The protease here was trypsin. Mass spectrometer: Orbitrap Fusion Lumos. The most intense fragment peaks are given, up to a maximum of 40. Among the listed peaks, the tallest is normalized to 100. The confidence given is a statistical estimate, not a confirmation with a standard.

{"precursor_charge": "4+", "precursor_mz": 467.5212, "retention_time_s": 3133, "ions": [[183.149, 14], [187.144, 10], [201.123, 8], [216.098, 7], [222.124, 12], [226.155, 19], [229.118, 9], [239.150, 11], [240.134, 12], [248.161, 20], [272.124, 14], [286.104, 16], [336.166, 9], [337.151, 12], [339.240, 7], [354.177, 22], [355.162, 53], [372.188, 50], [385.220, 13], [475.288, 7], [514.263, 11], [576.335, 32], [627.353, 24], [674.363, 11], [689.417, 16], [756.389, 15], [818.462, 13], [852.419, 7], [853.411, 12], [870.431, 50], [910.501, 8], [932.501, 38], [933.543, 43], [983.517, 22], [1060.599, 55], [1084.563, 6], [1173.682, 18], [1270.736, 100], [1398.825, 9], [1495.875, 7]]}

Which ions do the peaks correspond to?
ion	m/z
y2 +TK	248.161
y4 +NL	475.288
y5 +T	576.335
y6 +I	689.417
y7 +E	818.462
y8 +N	932.501
y9 +K	1060.599
y10 +L	1173.682
y11 +P	1270.736
y12 +K	1398.825
y13 +P	1495.875
b3 +QKD	372.188
y11-NH3^2	627.353
b2-H2O	239.150
b2-NH3	240.134
b3-H2O	354.177
b3-NH3	355.162
TN internal	216.098
PK internal	226.155
KPL internal	339.240

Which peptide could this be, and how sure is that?
1. QKDPKPLKNEITNLTK	99%
Probable second peptide in the scan: IDSTINELEHTK, charge 3, m/z 467.24; its peaks: b2 229.118, y3 385.220, y4 514.263, y6 756.389, y7 870.431, y8 983.517, y9 1084.563